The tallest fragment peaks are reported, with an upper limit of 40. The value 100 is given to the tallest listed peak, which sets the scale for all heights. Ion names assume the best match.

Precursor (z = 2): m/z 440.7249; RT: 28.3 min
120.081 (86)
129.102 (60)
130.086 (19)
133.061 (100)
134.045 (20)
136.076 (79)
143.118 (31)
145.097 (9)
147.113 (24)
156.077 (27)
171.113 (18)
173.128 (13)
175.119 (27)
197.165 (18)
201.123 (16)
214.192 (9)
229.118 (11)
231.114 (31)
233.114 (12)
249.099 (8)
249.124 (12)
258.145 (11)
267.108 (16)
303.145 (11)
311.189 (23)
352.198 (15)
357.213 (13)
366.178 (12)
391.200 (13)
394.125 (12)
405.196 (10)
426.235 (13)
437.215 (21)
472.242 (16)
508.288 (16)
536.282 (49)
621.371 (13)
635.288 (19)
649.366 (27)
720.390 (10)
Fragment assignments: 133.061 is y1, 136.076 is immonium Y, 214.192 is a2, 229.118 is y2-NH3, 357.213 is b3, 366.178 is b6-NH3++, 391.200 is y3-H2O, 394.125 is internal DDY, 472.242 is b4
Call: KLDDYLN
Estimated probability: 90%
Theoretical neutral mass: 879.4338 Da | Error: +1.6 ppm | Share of listed intensity explained: 28% | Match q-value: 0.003 | Species: Mus musculus

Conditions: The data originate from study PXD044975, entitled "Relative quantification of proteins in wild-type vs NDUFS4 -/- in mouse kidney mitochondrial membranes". The sample was prepared from Mus musculus. Digested with trypsin. Note that the data were acquired on Q Exactive HF with HCD fragmentation.